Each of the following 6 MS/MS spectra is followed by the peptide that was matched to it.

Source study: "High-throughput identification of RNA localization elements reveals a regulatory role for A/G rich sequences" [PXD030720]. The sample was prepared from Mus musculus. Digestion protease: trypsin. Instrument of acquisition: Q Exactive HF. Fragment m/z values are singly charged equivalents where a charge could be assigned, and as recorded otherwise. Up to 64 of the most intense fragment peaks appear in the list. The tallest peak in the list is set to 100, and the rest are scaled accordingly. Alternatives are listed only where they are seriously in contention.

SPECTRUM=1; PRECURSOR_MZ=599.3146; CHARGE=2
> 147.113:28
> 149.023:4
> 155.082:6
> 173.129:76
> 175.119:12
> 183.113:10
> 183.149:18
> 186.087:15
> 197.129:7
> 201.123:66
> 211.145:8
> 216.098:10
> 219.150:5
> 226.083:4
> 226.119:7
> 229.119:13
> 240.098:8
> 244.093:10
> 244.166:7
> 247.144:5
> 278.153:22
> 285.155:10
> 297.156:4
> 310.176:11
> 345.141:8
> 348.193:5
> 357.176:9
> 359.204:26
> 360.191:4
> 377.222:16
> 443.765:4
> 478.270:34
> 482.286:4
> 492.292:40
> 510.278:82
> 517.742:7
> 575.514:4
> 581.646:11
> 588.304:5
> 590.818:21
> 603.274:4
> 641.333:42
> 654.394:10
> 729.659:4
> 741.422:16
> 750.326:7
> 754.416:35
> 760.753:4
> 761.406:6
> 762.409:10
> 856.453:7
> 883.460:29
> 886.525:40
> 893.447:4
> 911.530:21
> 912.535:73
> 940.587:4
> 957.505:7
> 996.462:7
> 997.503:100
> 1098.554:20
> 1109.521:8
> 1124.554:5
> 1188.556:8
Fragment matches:
ion	m/z
y8	997.503
a2	173.129
b2	201.123
y5	641.333
y6	754.416
y4	478.270
y7	883.460
y1	147.113
y2	278.153
y9	1098.554
y3	377.222
TN internal	216.098
b2-H2O	183.113
NE internal	244.093
NEL internal	357.176
TNE internal	345.141
b3-H2O	297.156
NE-H2O internal	226.083
Peptide: VTNELYTVMK
P(correct): 0.99
Could also be: none in contention
Modifications: none | Error: +3.0 ppm | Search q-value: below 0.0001

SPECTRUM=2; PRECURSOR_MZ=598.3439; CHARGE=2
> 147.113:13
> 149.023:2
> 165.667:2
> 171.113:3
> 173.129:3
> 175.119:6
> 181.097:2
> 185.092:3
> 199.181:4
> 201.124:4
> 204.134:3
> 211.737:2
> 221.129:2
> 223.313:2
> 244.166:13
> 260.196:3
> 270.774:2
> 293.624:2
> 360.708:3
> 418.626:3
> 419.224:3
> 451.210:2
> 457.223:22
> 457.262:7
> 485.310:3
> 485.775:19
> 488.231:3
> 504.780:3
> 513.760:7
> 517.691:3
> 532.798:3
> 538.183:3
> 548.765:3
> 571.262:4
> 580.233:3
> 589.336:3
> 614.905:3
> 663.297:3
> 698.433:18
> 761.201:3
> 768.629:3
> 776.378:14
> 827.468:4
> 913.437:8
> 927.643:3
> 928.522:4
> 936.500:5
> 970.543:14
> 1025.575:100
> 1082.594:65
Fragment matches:
ion	m/z
y9	1025.575
y10	1082.594
y6	698.433
y1	147.113
b9	936.500
y7	827.468
y8	928.522
y4	485.310
b2	171.113
y10-H2O++	532.798
y9-NH3++	504.780
parent-H2O++	589.336
y2	260.196
Peptide: LGPTEGRPQLK
P(correct): 0.99
Could also be: none in contention
Modifications: none | Error: +1.0 ppm | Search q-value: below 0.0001

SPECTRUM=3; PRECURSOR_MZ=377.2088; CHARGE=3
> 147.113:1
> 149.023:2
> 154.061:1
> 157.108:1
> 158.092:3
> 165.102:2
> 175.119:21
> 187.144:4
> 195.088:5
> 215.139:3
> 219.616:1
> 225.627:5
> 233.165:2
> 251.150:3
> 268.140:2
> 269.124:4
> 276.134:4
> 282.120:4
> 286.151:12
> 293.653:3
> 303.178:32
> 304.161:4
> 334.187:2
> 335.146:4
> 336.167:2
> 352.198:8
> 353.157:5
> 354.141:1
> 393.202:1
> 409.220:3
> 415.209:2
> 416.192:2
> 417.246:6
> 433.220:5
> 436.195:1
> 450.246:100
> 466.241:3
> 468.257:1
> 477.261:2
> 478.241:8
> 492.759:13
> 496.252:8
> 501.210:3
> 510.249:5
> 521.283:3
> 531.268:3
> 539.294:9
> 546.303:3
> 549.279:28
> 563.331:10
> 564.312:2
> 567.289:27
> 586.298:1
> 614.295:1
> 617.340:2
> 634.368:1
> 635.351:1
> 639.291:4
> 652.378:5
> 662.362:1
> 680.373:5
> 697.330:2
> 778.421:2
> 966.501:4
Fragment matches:
ion	m/z
y3	450.246
y2	303.178
b6-H2O	549.279
b6	567.289
y1	175.119
y2-NH3	286.151
y4	563.331
a6	539.294
b3	352.198
b5	496.252
b5-H2O	478.241
y3++	225.627
b7	680.373
HG internal	195.088
HGSA internal	353.157
a7	652.378
y3-NH3	433.220
FQ internal	276.134
a2	187.144
HGS internal	282.120
LH internal	251.150
y1-NH3	158.092
b2	215.139
y4-NH3	546.303
b4	409.220
b3-H2O	334.187
y7	778.421
y5-NH3	617.340
a5	468.257
y5	634.368
y1-H2O	157.108
b7-H2O	662.362
Peptide: TLHGSALFQR
P(correct): 0.99
Could also be: none in contention
Modifications: none | Error: +0.5 ppm | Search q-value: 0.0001

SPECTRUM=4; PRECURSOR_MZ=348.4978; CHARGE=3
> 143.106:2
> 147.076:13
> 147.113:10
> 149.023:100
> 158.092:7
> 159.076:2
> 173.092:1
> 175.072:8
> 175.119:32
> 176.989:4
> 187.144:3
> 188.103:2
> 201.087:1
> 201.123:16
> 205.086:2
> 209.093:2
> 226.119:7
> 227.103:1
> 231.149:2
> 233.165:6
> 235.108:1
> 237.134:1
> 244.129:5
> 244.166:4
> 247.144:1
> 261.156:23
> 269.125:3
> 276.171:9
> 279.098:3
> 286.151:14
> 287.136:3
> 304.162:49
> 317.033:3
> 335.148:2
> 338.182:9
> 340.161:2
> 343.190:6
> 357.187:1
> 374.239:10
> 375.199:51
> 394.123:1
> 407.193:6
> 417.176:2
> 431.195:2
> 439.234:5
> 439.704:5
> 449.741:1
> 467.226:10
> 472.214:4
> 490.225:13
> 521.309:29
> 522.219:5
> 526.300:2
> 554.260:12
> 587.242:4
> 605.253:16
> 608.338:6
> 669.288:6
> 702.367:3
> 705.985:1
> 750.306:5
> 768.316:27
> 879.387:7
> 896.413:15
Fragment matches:
ion	m/z
y3	375.199
y2	304.162
y1	175.119
y6	768.316
y5	605.253
y7	896.413
y2-H2O	286.151
y4	490.225
b4	554.260
b2	276.171
y7-NH3	879.387
y1-NH3	158.092
KYD internal	407.193
b5	669.288
KYDD internal	522.219
b3	439.234
y6-H2O	750.306
y7-H2O++	439.704
y4-H2O	472.214
y5-H2O	587.242
y2-NH3	287.136
YD internal	279.098
y3++	188.103
b5++	335.148
y3-H2O	357.187
AE-CO internal	173.092
AE internal	201.087
YDD internal	394.123
Peptide: FKYDDAER
P(correct): 0.99
Could also be: none in contention
Modifications: none | Error: -0.4 ppm | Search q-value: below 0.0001

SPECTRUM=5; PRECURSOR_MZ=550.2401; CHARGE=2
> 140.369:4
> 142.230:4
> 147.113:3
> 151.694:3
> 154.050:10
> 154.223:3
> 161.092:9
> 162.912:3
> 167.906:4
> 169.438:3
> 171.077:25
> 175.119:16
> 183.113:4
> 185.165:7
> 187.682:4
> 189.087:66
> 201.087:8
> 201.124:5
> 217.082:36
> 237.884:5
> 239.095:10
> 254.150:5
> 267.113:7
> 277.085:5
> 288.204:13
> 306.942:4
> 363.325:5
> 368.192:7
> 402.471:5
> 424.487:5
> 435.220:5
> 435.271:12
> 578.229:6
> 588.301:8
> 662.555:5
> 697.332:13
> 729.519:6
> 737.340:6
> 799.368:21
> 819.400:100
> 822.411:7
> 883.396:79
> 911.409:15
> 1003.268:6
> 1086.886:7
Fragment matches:
ion	m/z
y7-CH4SO	819.400
y7	883.396
a2	189.087
b2	217.082
y1	175.119
y5	697.332
y2	288.204
y3	435.271
EM[Oxidation] internal	277.085
Peptide: SEGEM[Oxidation]DFLR
P(correct): 0.99
Could also be: none in contention
Modifications: oxidation on M5 | Error: +0.4 ppm | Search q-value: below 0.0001

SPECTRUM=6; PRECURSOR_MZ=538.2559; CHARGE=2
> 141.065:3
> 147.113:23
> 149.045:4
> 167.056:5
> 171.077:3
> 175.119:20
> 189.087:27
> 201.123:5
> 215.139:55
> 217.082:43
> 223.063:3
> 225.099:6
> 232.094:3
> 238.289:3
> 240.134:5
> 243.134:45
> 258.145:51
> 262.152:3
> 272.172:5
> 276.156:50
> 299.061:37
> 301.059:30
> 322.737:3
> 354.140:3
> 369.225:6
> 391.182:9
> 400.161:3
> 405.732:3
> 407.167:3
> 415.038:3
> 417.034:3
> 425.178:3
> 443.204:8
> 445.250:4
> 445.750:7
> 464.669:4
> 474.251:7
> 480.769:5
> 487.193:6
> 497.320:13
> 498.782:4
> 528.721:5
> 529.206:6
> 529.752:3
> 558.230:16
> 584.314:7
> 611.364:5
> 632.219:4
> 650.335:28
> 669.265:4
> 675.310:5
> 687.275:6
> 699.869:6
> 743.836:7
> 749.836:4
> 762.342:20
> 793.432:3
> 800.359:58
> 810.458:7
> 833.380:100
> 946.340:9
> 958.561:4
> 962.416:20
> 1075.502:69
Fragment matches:
ion	m/z
y7	833.380
parent	1075.502
b7	800.359
a2	215.139
y2-H2O	258.145
y2	276.156
b2	243.134
y1	147.113
y8	962.416
y6	762.342
y3	391.182
ASHF internal	443.204
SH internal	225.099
HFDE internal	529.206
SHFD internal	487.193
y5	675.310
HFD internal	400.161
EASH internal	425.178
Peptide: LEASHFDEK
P(correct): 0.99
Could also be: none in contention
Modifications: none | Error: -0.9 ppm | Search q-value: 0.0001